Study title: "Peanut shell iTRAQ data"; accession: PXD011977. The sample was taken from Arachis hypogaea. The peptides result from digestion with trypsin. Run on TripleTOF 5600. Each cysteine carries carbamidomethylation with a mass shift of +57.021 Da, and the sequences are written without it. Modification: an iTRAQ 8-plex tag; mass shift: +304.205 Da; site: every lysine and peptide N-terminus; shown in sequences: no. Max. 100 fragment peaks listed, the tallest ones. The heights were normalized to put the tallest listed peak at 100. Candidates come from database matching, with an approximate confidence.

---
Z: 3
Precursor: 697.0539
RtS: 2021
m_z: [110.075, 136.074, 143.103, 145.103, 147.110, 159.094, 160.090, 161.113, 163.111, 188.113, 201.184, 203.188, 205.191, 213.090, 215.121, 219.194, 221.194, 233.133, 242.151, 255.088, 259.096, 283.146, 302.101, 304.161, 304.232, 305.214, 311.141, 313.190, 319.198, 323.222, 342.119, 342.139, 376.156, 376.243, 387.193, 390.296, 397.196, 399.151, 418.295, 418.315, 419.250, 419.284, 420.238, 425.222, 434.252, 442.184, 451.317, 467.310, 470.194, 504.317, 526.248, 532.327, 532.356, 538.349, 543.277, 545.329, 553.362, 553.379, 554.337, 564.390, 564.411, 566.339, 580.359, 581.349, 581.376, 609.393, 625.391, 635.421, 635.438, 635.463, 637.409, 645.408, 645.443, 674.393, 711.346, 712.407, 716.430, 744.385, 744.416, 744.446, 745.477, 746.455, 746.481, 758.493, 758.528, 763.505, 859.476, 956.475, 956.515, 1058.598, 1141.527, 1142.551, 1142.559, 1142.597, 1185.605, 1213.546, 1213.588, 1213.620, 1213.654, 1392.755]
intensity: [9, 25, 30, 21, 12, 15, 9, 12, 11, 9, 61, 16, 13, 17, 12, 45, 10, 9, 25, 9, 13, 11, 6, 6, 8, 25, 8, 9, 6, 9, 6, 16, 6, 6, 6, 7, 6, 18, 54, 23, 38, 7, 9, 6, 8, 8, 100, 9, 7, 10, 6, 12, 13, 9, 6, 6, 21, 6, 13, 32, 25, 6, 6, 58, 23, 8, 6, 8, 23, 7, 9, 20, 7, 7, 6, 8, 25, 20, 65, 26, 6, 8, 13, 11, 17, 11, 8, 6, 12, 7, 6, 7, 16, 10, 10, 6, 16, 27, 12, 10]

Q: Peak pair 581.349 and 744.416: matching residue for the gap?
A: Observed 163.067, residue mass 163.063, matched to tyrosine (Y).

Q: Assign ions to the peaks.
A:
ion	m/z
imm. Y	136.074
int GAL	242.151
cleaved tag	305.214
a1	390.296
int PDEG	399.151
b1	418.295
y1	451.317
a2	553.362
y2	564.411
b2	581.349
y3	635.438
a3	716.430
b3	744.416
y4-NH3	746.481
y4	763.505
b5	956.515
b7	1142.559
a8	1185.605
b8	1213.620

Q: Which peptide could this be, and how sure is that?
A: LYYPDEGALQALK
Certainty: 99%

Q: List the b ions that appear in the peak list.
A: b1, b2, b3, b5, b7 and b8.

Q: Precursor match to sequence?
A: Error -15.2 ppm vs. calculated m/z 697.0645.